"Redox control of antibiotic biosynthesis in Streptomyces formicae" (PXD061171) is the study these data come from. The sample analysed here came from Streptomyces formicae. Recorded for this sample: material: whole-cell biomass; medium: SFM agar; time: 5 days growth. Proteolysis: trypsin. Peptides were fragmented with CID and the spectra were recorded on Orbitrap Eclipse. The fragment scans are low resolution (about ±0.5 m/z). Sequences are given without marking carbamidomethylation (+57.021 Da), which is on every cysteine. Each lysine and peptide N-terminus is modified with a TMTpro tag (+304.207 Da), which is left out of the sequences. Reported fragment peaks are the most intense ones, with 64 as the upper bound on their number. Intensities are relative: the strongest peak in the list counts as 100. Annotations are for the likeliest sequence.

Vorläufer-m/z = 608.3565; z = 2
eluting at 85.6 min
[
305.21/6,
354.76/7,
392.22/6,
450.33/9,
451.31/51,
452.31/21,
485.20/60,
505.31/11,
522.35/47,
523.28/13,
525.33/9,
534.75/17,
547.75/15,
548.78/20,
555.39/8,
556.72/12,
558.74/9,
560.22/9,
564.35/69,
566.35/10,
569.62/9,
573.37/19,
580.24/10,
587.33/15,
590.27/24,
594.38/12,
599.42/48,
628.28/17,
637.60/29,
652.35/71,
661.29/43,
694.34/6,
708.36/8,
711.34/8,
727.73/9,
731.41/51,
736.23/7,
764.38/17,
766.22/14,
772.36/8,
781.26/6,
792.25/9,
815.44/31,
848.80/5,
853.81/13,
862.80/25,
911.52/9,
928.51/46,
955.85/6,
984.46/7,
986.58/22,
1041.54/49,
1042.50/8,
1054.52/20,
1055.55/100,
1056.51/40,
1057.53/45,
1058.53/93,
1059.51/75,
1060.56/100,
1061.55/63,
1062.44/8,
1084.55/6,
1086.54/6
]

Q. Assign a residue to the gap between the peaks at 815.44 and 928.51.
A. The step is 113.07; leucine or isoleucine (L/I) has residue mass 113.08 and matches it.

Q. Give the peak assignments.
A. {"y4+": 564.35, "y6+ +AE": 764.38, "b1+ +F": 452.31, "b2+ +A": 523.28, "b3+ +E": 652.35, "b4+ +Y": 815.44, "b5+ +L": 928.51, "b6+ +L": 1041.54, "b2-H2O+": 505.31, "precursor-H2O++": 599.42, "b6+ isotope": 1042.50}

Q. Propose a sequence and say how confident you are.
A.
1. FAEYLLR - 99%

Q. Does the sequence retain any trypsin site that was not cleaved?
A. No.

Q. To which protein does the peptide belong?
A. Transcriptional regulator, MarR family (KY5_6327, A0A291QIS0), residues 129 to 135.